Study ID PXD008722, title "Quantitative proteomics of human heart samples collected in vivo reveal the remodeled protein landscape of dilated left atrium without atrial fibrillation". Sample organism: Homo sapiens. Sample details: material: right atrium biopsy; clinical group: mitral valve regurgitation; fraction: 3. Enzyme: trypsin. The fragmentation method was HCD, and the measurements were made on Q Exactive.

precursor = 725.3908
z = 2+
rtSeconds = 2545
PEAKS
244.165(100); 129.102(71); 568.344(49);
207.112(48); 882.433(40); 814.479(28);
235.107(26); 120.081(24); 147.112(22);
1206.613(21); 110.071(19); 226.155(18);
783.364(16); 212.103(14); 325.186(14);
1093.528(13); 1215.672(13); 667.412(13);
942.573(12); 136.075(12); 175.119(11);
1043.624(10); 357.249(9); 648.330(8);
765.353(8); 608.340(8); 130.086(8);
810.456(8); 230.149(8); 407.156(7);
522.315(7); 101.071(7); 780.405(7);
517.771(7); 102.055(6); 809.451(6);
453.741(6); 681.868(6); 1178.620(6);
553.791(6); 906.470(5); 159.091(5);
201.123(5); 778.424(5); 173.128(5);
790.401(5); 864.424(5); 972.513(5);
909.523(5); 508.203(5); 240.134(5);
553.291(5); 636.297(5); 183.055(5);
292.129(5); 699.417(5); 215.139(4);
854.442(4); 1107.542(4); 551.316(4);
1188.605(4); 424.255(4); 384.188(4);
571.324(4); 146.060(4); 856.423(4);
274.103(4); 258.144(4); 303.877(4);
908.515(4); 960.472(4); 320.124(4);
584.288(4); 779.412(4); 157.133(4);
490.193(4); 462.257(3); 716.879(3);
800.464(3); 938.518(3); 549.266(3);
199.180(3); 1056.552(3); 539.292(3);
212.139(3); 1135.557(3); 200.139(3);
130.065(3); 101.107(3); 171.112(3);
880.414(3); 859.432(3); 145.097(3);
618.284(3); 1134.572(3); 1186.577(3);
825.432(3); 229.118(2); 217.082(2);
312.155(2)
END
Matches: {"SFGDTKFVPNLPK": "99%"}
Monoisotopic mass: 1448.7664 Da
Backbone bonds with an ion: 11 of 12
Measured neutral mass: 1448.767 Da
Stretches of unproven order: P9-N10
Annotated peaks:
m/z 147.112: y1
m/z 244.165: y2
m/z 357.249: y3
m/z 568.344: y5
m/z 667.412: y6
m/z 814.479: y7
m/z 942.573: y8
m/z 1043.624: y9
m/z 522.315: y9^2
m/z 1215.672: y11
m/z 608.340: y11^2
m/z 681.868: y12^2
m/z 235.107: b2
m/z 292.129: b3
m/z 407.156: b4
m/z 508.203: b5
m/z 636.297: b6
m/z 783.364: b7
m/z 882.433: b8
m/z 1093.528: b10
m/z 1206.613: b11
m/z 129.102: y1-H2O
m/z 130.086: y1-NH3
m/z 226.155: y2-H2O
m/z 551.316: y5-NH3
m/z 490.193: b5-H2O
m/z 618.284: b6-H2O
m/z 765.353: b7-H2O
m/z 864.424: b8-H2O
m/z 1188.605: b11-H2O
m/z 207.112: a2
m/z 854.442: a8
m/z 1178.620: a11
m/z 716.879: p-NH3^2
m/z 212.103: PN internal
m/z 212.139: TK-H2O internal
m/z 217.082: DT internal
m/z 230.149: TK internal
m/z 274.103: GDT internal
m/z 320.124: FGD internal
m/z 325.186: PNL internal
m/z 424.255: VPNL internal
m/z 101.107: immonium K
m/z 120.081: immonium F